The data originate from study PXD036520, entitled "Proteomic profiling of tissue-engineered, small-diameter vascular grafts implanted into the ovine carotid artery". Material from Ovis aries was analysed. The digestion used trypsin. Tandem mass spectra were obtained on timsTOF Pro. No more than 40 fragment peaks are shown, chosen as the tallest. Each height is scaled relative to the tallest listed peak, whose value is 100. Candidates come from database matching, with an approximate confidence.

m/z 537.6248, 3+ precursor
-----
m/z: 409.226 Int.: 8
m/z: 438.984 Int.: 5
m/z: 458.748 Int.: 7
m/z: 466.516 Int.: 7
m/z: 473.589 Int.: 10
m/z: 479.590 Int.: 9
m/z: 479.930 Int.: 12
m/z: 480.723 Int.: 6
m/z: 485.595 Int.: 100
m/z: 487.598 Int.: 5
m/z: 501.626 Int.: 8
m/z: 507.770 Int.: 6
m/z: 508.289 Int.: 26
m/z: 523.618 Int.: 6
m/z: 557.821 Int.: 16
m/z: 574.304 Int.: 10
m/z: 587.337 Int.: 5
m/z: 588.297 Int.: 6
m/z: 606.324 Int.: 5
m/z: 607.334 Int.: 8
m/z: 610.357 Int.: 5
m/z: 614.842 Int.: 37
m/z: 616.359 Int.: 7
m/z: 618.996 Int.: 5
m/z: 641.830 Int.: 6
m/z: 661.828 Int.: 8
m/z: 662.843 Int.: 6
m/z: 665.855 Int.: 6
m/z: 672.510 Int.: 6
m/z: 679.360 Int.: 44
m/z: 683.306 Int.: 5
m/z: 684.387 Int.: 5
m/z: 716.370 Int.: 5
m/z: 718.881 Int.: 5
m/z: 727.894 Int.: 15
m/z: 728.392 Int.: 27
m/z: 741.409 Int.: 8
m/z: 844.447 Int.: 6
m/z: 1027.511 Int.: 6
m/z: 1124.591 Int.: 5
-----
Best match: (carb)-LPENVVVKDQDRR [very likely]
Chemical formula: C67H115N23O23; Calculated monoisotopic mass: 1609.8536 Da; Mass error: -0.6 ppm; Explained intensity: 55%; Bonds covered: 8 of 12; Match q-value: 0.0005; Order not fixed by the main ion series: V7-D9, Q10-R12
Identified fragments: 574.30 is y4 | 458.75 is y7^2 | 508.29 is y8^2 | 557.82 is y9^2 | 614.84 is y10^2 | 679.36 is y11^2 | 727.89 is y12^2 | 485.60 is y12^3 | 718.88 is b12^2 | 606.32 is y10-NH3^2